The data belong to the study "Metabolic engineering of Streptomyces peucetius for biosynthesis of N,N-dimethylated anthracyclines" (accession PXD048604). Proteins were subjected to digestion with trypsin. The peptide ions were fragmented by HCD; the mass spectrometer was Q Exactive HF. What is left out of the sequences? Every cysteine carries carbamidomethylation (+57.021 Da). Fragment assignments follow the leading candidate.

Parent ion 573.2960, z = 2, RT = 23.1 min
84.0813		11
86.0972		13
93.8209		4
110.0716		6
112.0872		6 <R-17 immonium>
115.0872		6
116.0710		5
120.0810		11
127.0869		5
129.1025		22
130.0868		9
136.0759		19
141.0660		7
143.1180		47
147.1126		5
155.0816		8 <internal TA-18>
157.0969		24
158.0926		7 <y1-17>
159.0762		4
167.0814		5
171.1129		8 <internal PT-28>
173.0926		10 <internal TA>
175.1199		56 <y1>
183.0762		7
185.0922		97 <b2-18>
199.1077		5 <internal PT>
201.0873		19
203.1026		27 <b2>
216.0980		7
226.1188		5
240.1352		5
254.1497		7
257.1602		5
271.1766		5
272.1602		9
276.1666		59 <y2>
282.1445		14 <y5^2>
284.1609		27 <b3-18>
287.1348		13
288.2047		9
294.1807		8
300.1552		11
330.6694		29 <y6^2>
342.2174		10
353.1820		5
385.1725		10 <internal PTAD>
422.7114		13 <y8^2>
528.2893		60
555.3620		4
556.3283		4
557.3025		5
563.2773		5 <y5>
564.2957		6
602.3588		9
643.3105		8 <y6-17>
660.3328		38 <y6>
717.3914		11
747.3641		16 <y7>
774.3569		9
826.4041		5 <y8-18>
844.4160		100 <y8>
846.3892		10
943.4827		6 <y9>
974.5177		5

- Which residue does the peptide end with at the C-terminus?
  The residue is arginine (R).

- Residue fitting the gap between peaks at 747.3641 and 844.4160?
  Difference 97.0519, in line with proline (P) (residue mass 97.0528).

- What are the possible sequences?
  TTVPSPTADTR 99%

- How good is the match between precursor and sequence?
  That is an error of +4.4 ppm, since the calculated m/z is 573.2935.

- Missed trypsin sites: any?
  Count: 0.

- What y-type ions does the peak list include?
  y1, y2, y5, y6, y7, y8 and y9.

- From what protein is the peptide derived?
  Uncharacterized protein (OGH68_09380, A0ABY6IHF9), residues 2 to 12.